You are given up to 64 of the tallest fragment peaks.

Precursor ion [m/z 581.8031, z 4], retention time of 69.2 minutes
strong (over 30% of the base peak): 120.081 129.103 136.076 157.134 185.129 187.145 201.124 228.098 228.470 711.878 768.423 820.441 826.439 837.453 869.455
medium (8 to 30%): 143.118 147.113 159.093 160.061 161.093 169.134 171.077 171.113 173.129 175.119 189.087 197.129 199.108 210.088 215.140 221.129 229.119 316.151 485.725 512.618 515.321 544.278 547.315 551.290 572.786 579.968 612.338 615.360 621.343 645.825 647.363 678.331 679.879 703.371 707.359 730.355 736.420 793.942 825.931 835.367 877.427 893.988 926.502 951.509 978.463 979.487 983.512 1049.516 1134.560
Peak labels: {"120.08": "immonium F", "175.12": "y1", "228.10": "b3-H2O", "316.15": "DLS internal", "512.62": "y12³⁺", "515.32": "y8-CH4SO²⁺", "547.32": "y8²⁺", "579.97": "y14³⁺", "615.36": "y10-CH4SO²⁺", "647.36": "y10²⁺", "679.88": "y11-CH4SO²⁺", "703.37": "y11-NH3²⁺", "711.88": "y11²⁺", "736.42": "y12-CH4SO²⁺", "768.42": "y12²⁺", "793.94": "y13-CH4SO²⁺", "825.93": "y13²⁺", "826.44": "y13²⁺ M+1", "837.45": "y14-CH4SO²⁺", "869.46": "y14²⁺", "951.51": "y16-CH4SO²⁺", "983.51": "y16²⁺"}
Candidates:
  GSTLDLSDLEAEKLVM(ox)FQRR: 0.90
Mods: oxidation on M16 | Formula: C99H166N28O34S | Matched intensity: 38% | Cleavages seen: 8 of 19 | Protein match: Stearoyl-CoA desaturase (SCD, O00767) | Position in protein: 197-216 | Organism: Homo sapiens | Precursor neutral mass: 2323.183 Da

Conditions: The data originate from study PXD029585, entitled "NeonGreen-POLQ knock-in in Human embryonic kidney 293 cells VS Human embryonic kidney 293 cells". Species sampled: Homo sapiens. Conditions of this sample: strain: HEK-293T; material: nuclear extract; extract: mNeonGreen-Trap immunoprecipitation. Enzyme: trypsin. Acquisition: HCD on Orbitrap Exploris 480.